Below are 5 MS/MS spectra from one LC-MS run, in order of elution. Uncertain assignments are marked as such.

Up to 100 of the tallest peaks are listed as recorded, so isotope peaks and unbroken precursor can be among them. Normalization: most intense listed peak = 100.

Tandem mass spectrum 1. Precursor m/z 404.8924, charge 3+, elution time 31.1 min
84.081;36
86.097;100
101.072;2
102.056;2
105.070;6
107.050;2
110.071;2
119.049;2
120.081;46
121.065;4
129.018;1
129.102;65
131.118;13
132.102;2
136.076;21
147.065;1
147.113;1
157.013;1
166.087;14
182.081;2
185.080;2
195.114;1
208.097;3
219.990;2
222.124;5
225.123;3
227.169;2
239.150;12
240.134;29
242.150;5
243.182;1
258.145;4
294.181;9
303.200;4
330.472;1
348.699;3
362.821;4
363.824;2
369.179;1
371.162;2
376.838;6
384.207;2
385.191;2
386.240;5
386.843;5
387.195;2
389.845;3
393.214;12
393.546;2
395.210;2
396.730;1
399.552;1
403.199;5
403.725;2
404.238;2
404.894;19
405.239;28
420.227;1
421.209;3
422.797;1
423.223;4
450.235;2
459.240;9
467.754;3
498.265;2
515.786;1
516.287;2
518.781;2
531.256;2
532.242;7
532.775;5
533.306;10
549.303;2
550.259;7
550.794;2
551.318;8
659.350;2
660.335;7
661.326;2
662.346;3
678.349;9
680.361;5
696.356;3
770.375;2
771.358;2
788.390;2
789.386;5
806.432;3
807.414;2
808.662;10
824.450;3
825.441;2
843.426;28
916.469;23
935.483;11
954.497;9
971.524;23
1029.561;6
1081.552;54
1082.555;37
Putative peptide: LQKYEKEKF
Match probability: 99%
Calculated mass: 1211.6550 Da
Protein match: T-complex protein 1 subunit epsilon (CCT5, P48643)
Measured neutral mass: 1211.655 Da
Fragment assignments:
86.10 Imm-L/I
120.08 Imm-F
84.08 Imm-K-NH3
240.13 int. EK-H2O
843.43 y6
971.52 y7
136.08 Imm-Y
404.89 precursor^3+
166.09 y1
533.31 b4
294.18 y2
954.50 y7-NH3
551.32 y4
1029.56 b8-H2O
242.15 b2
680.36 y5
386.24 int. KEK
403.20 int. KYE-H2O
258.15 int. EK
423.22 y3
421.21 int. KYE
662.35 b5
225.12 b2-NH3
101.07 Imm-Q
102.06 Imm-E
549.30 int. KYEK
516.29 b4-NH3
420.23 int. QKY
515.79 b8-NH3^2+

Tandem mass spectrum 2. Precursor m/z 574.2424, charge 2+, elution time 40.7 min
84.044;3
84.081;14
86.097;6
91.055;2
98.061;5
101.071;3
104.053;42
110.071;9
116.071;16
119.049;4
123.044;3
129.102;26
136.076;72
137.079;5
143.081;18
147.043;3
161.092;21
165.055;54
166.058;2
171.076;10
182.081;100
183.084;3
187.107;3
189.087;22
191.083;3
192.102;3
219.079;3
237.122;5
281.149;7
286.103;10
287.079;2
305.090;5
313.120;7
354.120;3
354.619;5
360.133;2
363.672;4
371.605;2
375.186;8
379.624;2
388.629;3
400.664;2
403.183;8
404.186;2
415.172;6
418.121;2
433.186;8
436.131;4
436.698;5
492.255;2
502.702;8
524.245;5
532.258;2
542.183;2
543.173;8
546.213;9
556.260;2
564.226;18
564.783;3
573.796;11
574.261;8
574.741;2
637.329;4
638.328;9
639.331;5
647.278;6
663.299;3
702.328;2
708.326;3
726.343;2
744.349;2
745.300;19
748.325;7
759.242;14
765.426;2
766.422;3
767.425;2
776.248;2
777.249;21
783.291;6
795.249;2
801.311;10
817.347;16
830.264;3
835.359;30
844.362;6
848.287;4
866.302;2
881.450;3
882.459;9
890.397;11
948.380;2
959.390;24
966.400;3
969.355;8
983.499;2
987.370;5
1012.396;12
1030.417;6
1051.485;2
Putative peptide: unidentified
Measured neutral mass: 1146.470 Da

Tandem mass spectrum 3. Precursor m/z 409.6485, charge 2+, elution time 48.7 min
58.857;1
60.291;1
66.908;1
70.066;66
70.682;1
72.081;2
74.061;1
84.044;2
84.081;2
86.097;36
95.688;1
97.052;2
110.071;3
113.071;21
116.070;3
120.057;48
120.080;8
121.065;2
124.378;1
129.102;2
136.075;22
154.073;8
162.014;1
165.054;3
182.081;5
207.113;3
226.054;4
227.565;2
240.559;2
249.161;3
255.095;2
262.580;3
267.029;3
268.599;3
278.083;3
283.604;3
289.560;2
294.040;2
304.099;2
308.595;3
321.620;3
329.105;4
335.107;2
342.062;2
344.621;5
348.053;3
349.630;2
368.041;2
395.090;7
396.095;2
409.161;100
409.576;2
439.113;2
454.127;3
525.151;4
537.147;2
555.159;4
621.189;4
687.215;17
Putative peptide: not identified
Measured neutral mass: 817.282 Da

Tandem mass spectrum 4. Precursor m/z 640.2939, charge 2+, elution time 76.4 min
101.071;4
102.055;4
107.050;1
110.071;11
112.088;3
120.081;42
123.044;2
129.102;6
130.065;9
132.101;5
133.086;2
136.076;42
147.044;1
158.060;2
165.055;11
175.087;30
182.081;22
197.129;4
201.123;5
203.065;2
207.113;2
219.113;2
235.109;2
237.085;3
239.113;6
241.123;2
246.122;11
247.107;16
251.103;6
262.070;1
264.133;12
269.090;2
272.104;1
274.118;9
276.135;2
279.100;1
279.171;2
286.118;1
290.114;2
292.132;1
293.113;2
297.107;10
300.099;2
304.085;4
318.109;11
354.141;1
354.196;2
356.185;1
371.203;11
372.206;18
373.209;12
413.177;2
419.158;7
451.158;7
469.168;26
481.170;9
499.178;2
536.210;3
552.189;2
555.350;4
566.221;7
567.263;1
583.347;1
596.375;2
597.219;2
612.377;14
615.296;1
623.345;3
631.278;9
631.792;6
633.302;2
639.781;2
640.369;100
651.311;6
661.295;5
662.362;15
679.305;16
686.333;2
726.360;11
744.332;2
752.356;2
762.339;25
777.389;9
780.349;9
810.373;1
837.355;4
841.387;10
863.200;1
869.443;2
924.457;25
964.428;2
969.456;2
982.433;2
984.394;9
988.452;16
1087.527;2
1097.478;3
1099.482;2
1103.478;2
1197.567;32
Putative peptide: no confident match
Measured neutral mass: 1278.573 Da

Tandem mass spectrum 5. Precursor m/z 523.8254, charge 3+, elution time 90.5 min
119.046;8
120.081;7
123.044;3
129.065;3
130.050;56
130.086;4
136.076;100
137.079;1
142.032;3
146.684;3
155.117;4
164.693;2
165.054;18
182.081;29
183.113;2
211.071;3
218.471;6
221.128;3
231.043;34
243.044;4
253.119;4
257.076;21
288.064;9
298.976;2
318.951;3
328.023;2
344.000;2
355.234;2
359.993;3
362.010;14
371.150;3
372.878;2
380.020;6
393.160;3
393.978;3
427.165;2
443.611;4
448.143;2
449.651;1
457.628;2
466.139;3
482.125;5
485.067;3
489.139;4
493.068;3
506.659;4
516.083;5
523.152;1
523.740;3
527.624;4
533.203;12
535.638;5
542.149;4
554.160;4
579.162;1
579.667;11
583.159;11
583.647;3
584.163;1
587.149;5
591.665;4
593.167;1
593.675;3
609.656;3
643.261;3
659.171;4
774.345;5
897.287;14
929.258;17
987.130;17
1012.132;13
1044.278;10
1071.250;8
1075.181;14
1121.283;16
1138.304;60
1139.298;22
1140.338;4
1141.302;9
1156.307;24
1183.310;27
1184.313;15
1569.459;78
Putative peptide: none found
Measured neutral mass: 1568.454 Da

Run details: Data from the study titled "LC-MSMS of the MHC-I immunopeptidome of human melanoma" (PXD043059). The sample was prepared from Homo sapiens. Sample conditions: extract: MHC class I immunoprecipitated peptides. Enzyme field: none; sample not digested. Which instrument? orbitrap.